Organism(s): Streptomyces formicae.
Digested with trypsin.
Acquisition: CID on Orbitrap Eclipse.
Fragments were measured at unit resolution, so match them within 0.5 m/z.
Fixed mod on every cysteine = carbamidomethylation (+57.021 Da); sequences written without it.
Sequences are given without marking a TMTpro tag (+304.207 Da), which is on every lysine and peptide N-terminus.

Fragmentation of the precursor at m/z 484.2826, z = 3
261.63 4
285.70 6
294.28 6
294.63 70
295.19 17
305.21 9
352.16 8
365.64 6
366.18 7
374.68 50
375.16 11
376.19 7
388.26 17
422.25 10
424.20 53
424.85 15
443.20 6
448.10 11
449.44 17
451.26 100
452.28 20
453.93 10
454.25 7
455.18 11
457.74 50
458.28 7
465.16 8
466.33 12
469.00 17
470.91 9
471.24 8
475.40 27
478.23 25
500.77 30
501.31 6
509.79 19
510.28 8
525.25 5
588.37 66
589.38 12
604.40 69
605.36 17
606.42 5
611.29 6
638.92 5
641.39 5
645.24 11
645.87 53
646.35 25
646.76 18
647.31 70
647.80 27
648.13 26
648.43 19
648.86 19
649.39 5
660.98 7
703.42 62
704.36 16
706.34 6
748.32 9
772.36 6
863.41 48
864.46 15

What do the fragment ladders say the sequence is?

The precursor has m/z 484.2826 and charge 3+, which gives a neutral mass of 1449.826 Da.

y-ion ladder, read starting at the C-terminus, from H2O plus a proton (19.018):
y1 451.26: +432.24 = K(+304.21)
y2 588.37: +137.11 = H
y3 748.32: +159.95 = C(+57.02)
Intact peptide (MH+) less the final y ion: 702.51 = an open gap

b ladder as read from the N-terminus, with a proton (1.007) as the base:
b2 475.40: +474.39 = a gap consistent with A + V, or G + L/I, after taking off the terminal +304.21
b3 604.40: +129.00 = E
b4 703.42: +99.02 = V
b5 863.41: +159.99 = C(+57.02)
Difference between MH+ less water and the last b ion: 569.41 = a gap consistent with H + K(+304.21)

From these steps alone: {474.39}EVCHK.

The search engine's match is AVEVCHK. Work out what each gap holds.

474.39 = [TMTpro]-AV (calculated 474.313)
Peptide mass: 1449.826 Da (calculated).

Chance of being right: 99%
Fragment matches: 451.26 [y1]; 588.37 [y2]; 294.63 [y2++]; 748.32 [y3]; 374.68 [y3++]; 424.20 [y4++]; 475.40 [b2]; 604.40 [b3]; 703.42 [b4]; 352.16 [b4++]; 863.41 [b5]; 500.77 [b6++]; 478.23 [p-H2O+++]; 452.28 [y1 13C]; 589.38 [y2 13C]; 605.36 [b3 13C]; 704.36 [b4 13C]; 864.46 [b5 13C]